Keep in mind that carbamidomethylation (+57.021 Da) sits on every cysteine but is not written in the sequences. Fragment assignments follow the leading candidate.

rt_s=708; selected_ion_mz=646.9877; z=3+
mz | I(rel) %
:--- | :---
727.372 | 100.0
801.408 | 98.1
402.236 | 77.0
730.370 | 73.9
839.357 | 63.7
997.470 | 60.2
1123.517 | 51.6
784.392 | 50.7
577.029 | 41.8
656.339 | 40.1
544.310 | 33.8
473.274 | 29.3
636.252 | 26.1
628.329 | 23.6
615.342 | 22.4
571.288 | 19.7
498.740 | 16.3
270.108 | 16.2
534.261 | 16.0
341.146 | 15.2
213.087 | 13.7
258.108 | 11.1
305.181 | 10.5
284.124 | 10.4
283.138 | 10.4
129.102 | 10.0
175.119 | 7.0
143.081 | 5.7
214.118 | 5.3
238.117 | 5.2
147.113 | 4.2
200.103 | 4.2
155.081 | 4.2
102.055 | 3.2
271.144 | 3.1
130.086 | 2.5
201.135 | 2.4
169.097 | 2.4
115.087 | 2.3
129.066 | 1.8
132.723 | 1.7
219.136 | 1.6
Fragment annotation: 147.113 y1 +K, 305.181 y3 +SA, 402.236 y4 +P, 473.274 y5 +A, 544.310 y6 +A, 615.342 y7 +A, 730.370 y8 +D, 801.408 y9 +A, 656.339 b8, 727.372 b9 +A, 784.392 b10 +G, 498.740 b12++ +PD, 534.261 b13++ +A, 129.102 y1-H2O, 130.086 y1-NH3, 115.087 internal AA-CO, 129.066 internal AG, 143.081 internal AA, 155.081 internal GP, 169.097 internal AP, 200.103 internal AGA, 213.087 internal PD, 214.118 internal AAA, 258.108 internal AGE, 270.108 internal GPD, 284.124 internal PDA, 341.146 internal AGPD, 102.055 immonium E
Proposed peptide: KAGAGEAAAGPDAAADAAAPSAK [very high]
Mods: none; Elemental formula: C80H131N25O31; Precursor mass error: -1.6 ppm; Bond coverage: 13 of 22; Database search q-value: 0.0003; Protein match: Uncharacterized protein (CHLRE_01g012350v5, A0A2K3E5I9); Protein's organism: Chlamydomonas reinhardtii; Order taken from the database: K1-A8, P11-D12, S21-A22

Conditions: This one is from Chlamydomonas reinhardtii. Peptides were generated by digestion with trypsin. The data come from Q Exactive HF.